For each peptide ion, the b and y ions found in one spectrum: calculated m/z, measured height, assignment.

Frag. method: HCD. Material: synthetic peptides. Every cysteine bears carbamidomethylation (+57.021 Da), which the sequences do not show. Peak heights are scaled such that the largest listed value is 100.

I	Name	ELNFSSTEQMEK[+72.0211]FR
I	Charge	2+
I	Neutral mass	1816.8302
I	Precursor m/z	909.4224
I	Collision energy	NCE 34
(1314.599,100%) y_10
(1227.567,82%) y_9
(910.445,78%) y_6
(175.119,66%) y_1
(1140.535,48%) y_8
(1039.488,45%) y_7
(243.134,39%) b_2
(357.177,35%) b_3
(782.387,34%) y_5
(1461.668,28%) y_11
(651.346,26%) y_4
(322.187,26%) y_2
(522.303,23%) y_3
(504.245,11%) b_4
(1575.711,11%) y_12

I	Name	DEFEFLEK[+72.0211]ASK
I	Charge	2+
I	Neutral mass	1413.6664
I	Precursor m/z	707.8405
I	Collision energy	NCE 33
(245.077,100%) b_2
(894.493,94%) y_7
(747.425,51%) y_6
(1023.536,49%) y_8
(634.341,40%) y_5
(505.298,36%) y_4
(1170.604,28%) y_9
(392.145,27%) b_3
(305.182,21%) y_3
(147.113,19%) y_1
(234.145,17%) y_2
(521.188,9%) b_4
(591.272,5%) b_9^2

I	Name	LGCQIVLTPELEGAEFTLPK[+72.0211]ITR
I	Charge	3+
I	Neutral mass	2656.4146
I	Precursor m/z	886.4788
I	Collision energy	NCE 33
(686.420,100%) y_5
(900.551,49%) y_7
(1047.620,44%) y_8
(799.504,37%) y_6
(175.119,27%) y_1
(1176.662,24%) y_9
(1304.721,17%) y_11
(343.713,12%) y_5^2
(671.354,9%) b_6
(171.113,7%) b_2
(589.367,6%) y_4
(276.167,6%) y_2
(389.251,6%) y_3
(1043.575,5%) y_18^2
(1433.763,5%) y_12
(1247.699,4%) y_10

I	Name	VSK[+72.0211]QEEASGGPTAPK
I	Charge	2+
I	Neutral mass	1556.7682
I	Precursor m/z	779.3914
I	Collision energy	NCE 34
(1043.500,100%) y_11
(244.166,87%) y_2
(785.415,64%) y_9
(914.458,63%) y_10
(1171.559,58%) y_12
(714.378,57%) y_8
(627.346,30%) y_7
(315.203,21%) y_3
(513.303,21%) y_5
(570.325,19%) y_6
(387.224,15%) b_3
(147.113,11%) y_1
(515.282,8%) b_4
(686.341,7%) y_13^2
(1371.675,7%) y_13
(644.325,5%) b_5
(1458.707,4%) y_14
(187.108,3%) b_2
(416.250,2%) y_4
(773.368,2%) b_6
(844.405,2%) b_7
(1045.480,2%) b_10

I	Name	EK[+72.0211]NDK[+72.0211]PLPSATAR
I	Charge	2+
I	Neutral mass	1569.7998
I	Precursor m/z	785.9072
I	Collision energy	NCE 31
(812.462,100%) y_8
(175.119,66%) y_1
(602.326,49%) y_6
(1241.648,26%) y_11
(1012.579,18%) y_9
(1127.605,8%) y_10
(698.851,7%) b_12^2
(621.328,7%) y_11^2
(246.156,7%) y_2
(444.209,7%) b_3
(347.204,6%) y_3
(715.410,6%) y_7
(759.352,5%) b_5
(358.208,5%) y_7^2
(1224.611,4%) b_10
(418.241,2%) y_4
(506.793,2%) y_9^2
(721.386,2%) y_12^2
(969.489,2%) b_7
(577.290,2%) b_9^2
(505.273,1%) y_5

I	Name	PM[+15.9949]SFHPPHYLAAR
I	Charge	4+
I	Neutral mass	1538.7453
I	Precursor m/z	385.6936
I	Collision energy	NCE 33
(317.193,100%) y_3
(430.277,88%) y_4
(593.341,84%) y_5
(175.119,61%) y_1
(365.703,47%) y_6^2
(616.255,35%) b_5
(462.756,30%) y_8^2
(245.095,28%) b_2
(827.452,26%) y_7
(414.230,25%) y_7^2
(730.399,25%) y_6
(332.127,22%) b_3
(246.156,21%) y_2
(479.196,14%) b_4
(474.213,14%) b_8^2
(924.505,12%) y_8
(308.631,10%) b_5^2
(357.157,7%) b_6^2
(713.308,4%) b_6
(308.840,2%) y_8^3
(354.526,2%) y_9^3
(810.360,2%) b_7
(316.478,2%) b_8^3
(947.419,2%) b_8